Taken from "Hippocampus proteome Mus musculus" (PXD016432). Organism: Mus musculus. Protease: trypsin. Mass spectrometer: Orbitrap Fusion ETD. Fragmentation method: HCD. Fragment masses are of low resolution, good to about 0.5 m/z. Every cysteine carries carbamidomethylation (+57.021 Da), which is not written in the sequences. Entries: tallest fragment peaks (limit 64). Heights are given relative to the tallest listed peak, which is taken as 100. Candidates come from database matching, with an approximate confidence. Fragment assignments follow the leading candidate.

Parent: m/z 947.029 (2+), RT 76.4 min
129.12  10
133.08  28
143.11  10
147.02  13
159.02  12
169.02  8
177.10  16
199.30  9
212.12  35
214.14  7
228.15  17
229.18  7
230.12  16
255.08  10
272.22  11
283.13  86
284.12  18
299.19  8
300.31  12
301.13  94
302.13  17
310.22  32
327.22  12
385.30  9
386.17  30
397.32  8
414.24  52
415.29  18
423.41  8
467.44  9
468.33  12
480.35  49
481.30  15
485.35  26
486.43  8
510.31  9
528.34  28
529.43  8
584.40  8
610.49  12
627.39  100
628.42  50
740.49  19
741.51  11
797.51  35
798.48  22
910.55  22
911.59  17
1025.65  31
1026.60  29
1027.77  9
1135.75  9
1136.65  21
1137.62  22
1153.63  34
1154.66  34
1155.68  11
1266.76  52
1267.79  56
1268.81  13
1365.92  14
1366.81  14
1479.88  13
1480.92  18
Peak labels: 147.02 y1, 310.22 y2, 423.41 y3, 480.35 y4, 797.51 y7, 910.55 y8, 1025.65 y9, 1153.63 y10, 1266.76 y11, 1365.92 y12, 1479.88 y13, 143.11 b1, 230.12 b2, 301.13 b3, 414.24 b4, 528.34 b5, 129.12 y1-H2O, 212.12 b2-H2O, 283.13 b3-H2O, 397.32 b4-NH3, 510.31 b5-H2O, 610.49 b6-NH3 or y5-NH3, 627.39 y5 or b6, 740.49 y6 or b7, 1135.75 b11-H2O or y10-H2O, 1136.65 b11-NH3 or y10-NH3, 415.29 b4 13C, 481.30 y4 13C, 529.43 b5 13C, 798.48 y7 13C, 1366.81 y12 13C
Leading candidate: [Carbamyl]-VSALNVLQDLGLFGLYK (85%)
Elemental formula: C88H141N21O25; Monoisotopic mass: 1892.0407 Da; Intensity explained: 61%; Bond coverage: 14 of 16; Protein match: Electrogenic aspartate/glutamate antiporter SLC25A12, mitochondrial (Slc25a12, Q8BH59); Residues: 466-482; Protein's organism: Mus musculus